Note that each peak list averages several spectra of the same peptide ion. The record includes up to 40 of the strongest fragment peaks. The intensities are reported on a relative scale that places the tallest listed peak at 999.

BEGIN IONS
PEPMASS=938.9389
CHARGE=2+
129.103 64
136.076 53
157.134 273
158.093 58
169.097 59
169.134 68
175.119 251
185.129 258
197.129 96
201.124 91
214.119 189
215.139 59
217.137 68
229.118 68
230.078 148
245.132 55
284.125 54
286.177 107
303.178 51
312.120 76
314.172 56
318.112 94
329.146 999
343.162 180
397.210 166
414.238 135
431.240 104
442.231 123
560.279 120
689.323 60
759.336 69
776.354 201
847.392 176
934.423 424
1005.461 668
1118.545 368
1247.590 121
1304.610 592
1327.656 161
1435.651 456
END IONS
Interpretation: VNDIMGEIASASEEQQR
Certainty: confident, 99%
Molecular formula: C75H125N23O31S
Calculated monoisotopic mass: 1875.8633 Da
Intensity explained: 88%
Order taken from the database: V1-N2
Peak labels: 175.119 -> y1, 303.178 -> y2, 431.240 -> y3, 560.279 -> y4, 689.323 -> y5, 776.354 -> y6, 847.392 -> y7, 934.423 -> y8, 1005.461 -> y9, 1118.545 -> y10, 1247.590 -> y11, 1304.610 -> y12, 1435.651 -> y13, 214.119 -> b2, 329.146 -> b3, 442.231 -> b4, 759.336 -> b7, 158.093 -> y1-NH3, 312.120 -> b3-NH3, 414.238 -> a4, 157.134 -> internal IA-CO, 185.129 -> internal IA, 201.124 -> internal DI-CO, 217.137 -> internal IM-CO, 229.118 -> internal DI, 230.078 -> internal ND, 245.132 -> internal IM, 314.172 -> internal EIA, 318.112 -> internal MGE, 343.162 -> internal NDI

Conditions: Sampled organism(s): Escherichia coli. Method used for fragmentation: HCD.